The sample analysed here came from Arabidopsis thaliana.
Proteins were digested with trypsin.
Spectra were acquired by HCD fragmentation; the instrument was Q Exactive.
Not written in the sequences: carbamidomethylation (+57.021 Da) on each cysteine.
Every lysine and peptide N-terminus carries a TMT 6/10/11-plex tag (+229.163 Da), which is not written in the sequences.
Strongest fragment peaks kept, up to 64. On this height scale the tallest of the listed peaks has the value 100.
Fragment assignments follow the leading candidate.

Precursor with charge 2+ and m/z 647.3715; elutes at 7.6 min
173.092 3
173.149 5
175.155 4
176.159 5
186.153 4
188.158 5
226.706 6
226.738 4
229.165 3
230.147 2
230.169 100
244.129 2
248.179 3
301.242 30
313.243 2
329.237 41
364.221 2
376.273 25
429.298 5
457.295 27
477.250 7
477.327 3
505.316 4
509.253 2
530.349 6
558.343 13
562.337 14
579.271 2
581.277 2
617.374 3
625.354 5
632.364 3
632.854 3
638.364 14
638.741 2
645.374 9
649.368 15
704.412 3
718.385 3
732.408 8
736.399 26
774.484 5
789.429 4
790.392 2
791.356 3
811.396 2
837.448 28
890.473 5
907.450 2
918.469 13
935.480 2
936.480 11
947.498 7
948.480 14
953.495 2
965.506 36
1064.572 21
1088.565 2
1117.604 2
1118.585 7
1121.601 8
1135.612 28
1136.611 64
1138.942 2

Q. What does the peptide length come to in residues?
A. A total of 8 residues.

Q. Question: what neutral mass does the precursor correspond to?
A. 1292.728 Da, where the mass equals 2 times (m/z − 1.00728).

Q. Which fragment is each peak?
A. {"y1+": 376.273, "y2+": 505.316, "y3+": 562.337, "y4+": 649.368, "y5+": 736.399, "y6+": 837.448, "y7+": 965.506, "b1+": 329.237, "b2+": 457.295, "b3+": 558.343, "b4+": 645.374, "b5+": 732.408, "b6+": 789.429, "b7+": 918.469, "y5-H2O+": 718.385, "y7-H2O+": 947.498, "y7-NH3+": 948.480, "a1+": 301.242, "a2+": 429.298, "a3+": 530.349, "a4+": 617.374, "a5+": 704.412, "a7+": 890.473, "precursor-H2O++": 638.364, "tag ion": 230.169}

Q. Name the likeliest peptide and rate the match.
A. VQTSSGEK
Probability: 99%
Other contenders: none found

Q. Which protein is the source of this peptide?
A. Malate dehydrogenase 1, cytoplasmic (MDH1, P93819), residues 201 to 208 (shared; other genes: 3).

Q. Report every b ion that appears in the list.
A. b1, b2, b3, b4, b5, b6 and b7.

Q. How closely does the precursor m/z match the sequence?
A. The calculated value is m/z 647.3744, and the resulting error is -4.4 ppm.

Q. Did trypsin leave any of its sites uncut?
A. No site was missed.